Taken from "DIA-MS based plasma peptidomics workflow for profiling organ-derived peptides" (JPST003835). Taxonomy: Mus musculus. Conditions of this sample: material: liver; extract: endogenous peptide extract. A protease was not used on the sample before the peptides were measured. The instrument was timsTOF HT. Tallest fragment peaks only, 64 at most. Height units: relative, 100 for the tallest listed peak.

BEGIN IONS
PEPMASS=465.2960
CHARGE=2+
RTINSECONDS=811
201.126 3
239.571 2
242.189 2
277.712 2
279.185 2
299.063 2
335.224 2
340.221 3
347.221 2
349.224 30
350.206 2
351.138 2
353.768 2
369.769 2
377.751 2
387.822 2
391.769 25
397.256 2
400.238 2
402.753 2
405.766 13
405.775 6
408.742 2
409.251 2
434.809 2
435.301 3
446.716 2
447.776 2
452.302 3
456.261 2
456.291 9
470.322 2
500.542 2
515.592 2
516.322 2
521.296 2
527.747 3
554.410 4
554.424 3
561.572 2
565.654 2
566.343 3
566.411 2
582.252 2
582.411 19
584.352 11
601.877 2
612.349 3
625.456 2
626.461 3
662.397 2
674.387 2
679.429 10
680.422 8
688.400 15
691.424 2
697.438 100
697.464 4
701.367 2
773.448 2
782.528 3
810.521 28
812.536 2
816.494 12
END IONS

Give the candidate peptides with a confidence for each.
IKRALDLT - near certain

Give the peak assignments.
688.400 = y6; 816.494 = y7; 242.189 = b2; 582.411 = b5; 697.438 = b6; 349.224 = b6++; 810.521 = b7; 405.766 = b7++; 400.238 = y7-NH3++; 452.302 = b4-NH3; 679.429 = b6-H2O; 680.422 = b6-NH3; 340.221 = b6-H2O++; 397.256 = b7-NH3++; 782.528 = a7; 456.291 = precursor-H2O++; 456.261 = RALD internal

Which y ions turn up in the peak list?
y6 and y7.